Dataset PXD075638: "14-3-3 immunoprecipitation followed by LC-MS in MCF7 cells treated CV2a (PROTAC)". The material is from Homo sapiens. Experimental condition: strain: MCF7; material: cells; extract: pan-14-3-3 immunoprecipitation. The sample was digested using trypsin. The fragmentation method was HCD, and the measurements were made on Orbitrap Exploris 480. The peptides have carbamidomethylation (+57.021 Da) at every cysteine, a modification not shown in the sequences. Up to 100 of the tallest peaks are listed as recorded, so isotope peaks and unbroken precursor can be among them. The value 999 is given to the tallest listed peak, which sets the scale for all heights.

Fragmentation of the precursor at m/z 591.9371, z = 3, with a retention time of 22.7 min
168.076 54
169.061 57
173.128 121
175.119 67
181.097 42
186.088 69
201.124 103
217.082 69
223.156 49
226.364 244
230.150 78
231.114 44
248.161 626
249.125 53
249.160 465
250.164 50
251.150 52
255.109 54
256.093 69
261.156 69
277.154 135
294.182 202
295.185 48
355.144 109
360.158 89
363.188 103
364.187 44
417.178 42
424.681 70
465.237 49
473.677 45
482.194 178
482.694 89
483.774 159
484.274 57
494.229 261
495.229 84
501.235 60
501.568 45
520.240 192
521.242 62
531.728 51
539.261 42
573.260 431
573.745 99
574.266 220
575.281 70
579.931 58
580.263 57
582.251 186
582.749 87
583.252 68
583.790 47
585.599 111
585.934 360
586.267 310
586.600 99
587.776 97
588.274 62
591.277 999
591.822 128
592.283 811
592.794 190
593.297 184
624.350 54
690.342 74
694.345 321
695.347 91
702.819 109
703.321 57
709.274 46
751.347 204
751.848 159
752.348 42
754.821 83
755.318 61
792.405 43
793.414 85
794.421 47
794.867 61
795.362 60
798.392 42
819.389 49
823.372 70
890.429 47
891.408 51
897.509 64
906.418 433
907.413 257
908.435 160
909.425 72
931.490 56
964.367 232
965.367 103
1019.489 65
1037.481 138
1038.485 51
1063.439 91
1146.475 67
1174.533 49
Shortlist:
1. QGSPTEHEDVTVMDTK: very strong
PTMs: none; Mass error: +0.4 ppm; Organism: Homo sapiens; Observed mass: 1772.789 Da; Order not shown by the fragments: T5-E6, T11-V12, T15-K16
Marked peaks:
* 248.161 = y2
* 363.188 = y3
* 494.229 = y4
* 694.345 = y6
* 793.414 = y7
* 908.435 = y8
* 1037.481 = y9
* 1174.533 = y10
* 587.776 = y10 2+
* 702.819 = y12 2+
* 751.347 = y13 2+
* 501.235 = y13 3+
* 794.867 = y14 2+
* 823.372 = y15 2+
* 186.088 = b2
* 230.150 = y2-H2O
* 575.281 = y5-H2O
* 890.429 = y8-H2O
* 891.408 = y8-NH3
* 168.076 = b2-H2O
* 169.061 = b2-NH3
* 255.109 = b3-H2O
* 256.093 = b3-NH3
* 582.251 = b6-H2O
* 360.158 = b7-H2O 2+
* 424.681 = b8-H2O 2+
* 964.367 = b9-NH3
* 482.194 = b9-H2O 2+
* 1063.439 = b10-NH3
* 531.728 = b10-H2O 2+
* 754.821 = b14-H2O 2+
* 585.934 = prec-H2O 3+
* 173.128 = internal VT-CO
* 201.124 = internal VT
* 217.082 = internal DT
* 364.187 = y3 iso1
* 482.694 = b9-H2O 2+ iso1
* 495.229 = y4 iso1
* 501.568 = y13 3+ iso1
* 583.252 = b6-H2O iso1
* 586.267 = prec-H2O 3+ iso1
* 586.600 = prec-H2O 3+ iso2
* 588.274 = y10 2+ iso1
* 695.347 = y6 iso1
* 703.321 = y12 2+ iso1
* 751.848 = y13 2+ iso1
* 752.348 = y13 2+ iso2
* 755.318 = b14-H2O 2+ iso1
* 794.421 = y7 iso1
* 795.362 = y14 2+ iso1
* 965.367 = b9-NH3 iso1
* 1038.485 = y9 iso1